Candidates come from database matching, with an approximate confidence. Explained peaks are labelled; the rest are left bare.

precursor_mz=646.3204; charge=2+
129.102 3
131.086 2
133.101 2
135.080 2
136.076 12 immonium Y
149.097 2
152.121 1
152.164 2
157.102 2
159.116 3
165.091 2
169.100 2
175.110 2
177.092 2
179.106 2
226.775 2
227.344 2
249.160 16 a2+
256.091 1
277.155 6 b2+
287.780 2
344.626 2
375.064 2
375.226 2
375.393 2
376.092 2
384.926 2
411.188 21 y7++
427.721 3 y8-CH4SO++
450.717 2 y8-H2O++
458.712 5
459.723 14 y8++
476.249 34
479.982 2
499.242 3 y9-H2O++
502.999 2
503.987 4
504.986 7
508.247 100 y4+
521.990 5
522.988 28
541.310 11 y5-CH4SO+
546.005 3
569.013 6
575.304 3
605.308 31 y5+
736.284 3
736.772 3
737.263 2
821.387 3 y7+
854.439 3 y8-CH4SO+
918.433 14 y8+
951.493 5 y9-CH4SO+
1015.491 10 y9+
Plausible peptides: {"YLPPTDPRM(ox)SV": "80%", "YLPPTDP(ox)RMSV": "20%"}
Protein's organism: Homo sapiens
Observed mass: 1290.626 Da

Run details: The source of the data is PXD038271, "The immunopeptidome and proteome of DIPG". Derived from Homo sapiens. Sample details: strain: SU-DIPG27; material: cultured cells; health: diffuse intrinsic pontine glioma; medium: tumor stem medium; extract: HLA-A2 peptide pull-down (BB7.2); method: Q Exactive Plus, nanoLC-MS/MS DDA. Measurement was carried out with no protease digestion. Acquired with HCD fragmentation.